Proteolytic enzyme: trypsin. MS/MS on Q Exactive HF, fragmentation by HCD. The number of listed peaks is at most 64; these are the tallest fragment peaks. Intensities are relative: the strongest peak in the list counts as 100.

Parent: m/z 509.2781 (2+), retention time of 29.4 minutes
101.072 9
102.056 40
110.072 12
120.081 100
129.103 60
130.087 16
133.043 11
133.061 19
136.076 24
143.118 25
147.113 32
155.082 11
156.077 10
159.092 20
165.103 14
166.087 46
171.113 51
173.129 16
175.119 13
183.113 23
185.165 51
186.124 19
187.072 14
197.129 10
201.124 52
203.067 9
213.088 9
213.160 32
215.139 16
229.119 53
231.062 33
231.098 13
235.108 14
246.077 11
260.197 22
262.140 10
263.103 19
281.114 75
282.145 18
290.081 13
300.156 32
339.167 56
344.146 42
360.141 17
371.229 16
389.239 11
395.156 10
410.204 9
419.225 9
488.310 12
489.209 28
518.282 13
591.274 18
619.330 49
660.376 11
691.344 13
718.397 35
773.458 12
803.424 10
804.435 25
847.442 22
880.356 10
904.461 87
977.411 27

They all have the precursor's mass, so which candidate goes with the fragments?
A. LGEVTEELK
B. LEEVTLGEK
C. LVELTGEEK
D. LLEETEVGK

Candidate A. b and y ions matched: 10 for A, 2 for B, 3 for C and 2 for D.

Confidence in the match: 0.99
Peak assignments:
- 147.113: y_1 +K
- 260.197: y_2 +L
- 389.239: y_3 +E
- 518.282: y_4 +E
- 619.330: y_5 +T
- 718.397: y_6 +V
- 847.442: y_7 +E
- 904.461: y_8 +G
- 171.113: b_2 +LG
- 300.156: b_3 +E
- 129.103: y_1-H2O
- 130.087: y_1-NH3
- 371.229: y_3-H2O
- 282.145: b_3-H2O
- 143.118: a_2
- 360.141: int. TEE
- 102.056: E immonium